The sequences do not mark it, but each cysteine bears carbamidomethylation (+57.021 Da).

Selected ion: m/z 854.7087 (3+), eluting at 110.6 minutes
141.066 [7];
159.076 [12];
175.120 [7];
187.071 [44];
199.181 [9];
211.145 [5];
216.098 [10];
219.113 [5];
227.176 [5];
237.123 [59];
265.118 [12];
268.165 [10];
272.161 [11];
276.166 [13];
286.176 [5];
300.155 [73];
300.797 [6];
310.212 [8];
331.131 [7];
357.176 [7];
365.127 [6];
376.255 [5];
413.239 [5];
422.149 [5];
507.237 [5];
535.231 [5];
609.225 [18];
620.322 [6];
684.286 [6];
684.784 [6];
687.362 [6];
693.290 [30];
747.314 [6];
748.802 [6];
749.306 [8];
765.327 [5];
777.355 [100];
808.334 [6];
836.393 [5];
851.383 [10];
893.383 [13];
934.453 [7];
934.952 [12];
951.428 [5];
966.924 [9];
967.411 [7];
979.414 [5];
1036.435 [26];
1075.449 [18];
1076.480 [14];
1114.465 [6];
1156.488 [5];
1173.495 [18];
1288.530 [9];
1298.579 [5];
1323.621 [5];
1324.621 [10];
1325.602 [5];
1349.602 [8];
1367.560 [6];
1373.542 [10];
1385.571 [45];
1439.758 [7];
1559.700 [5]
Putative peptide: GELLGCFGLTEPN(deam)HGSDPGSMETR (98%)
Modified residues: deamidation on N13; Elemental formula: C106H164N30O40S2; Precursor mass error: -4.7 ppm; Share of listed intensity explained: 63%; Protein's organism: Rattus norvegicus; Precursor neutral mass: 2561.104 Da; Order not fixed by the main ion series: G1-E2, G5-C6, G8-L9, T10-E11, S16-D17, P18-E22
Annotated peaks: a2 (159.076) | y1 (175.120) | b2 (187.071) | int(LL-CO) (199.181) | int(LL) (227.176) | a3 (272.161) | y2 (276.166) | b3 (300.155) | int(GCF) (365.127) | b4 (413.239) | int(GCFG) (422.149) | int(PN(deam)HGSD) (609.225) | y13-H2O^2+ (684.286) | y13-H2O^2+ isotope (684.784) | y13^2+ (693.290) | y14-H2O^2+ (748.802) | y14-H2O^2+ isotope (749.306) | b7 (777.355) | y15^2+ (808.334) | b17^2+ (893.383) | y18^2+ (966.924) | y9 (979.414) | y10 (1036.435) | y20^2+ (1075.449) | y11 (1173.495) | y12 (1288.530) | y13-H2O (1367.560) | y13 (1385.571)

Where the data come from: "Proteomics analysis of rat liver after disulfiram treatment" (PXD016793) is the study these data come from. Species of origin: Rattus norvegicus. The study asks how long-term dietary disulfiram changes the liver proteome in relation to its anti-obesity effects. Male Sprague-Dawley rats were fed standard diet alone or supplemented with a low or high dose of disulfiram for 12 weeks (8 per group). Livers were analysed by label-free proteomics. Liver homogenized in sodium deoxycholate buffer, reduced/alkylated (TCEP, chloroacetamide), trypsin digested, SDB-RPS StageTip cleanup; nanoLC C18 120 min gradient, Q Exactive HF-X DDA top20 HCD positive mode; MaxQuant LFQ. Conditions of this sample: strain: Sprague-Dawley; material: liver; treatment: none (standard diet alone); dose: 0 mg/kg body weight; medium: standard diet; time: 12 weeks. Proteins were proteolysed with trypsin. These are HCD spectra.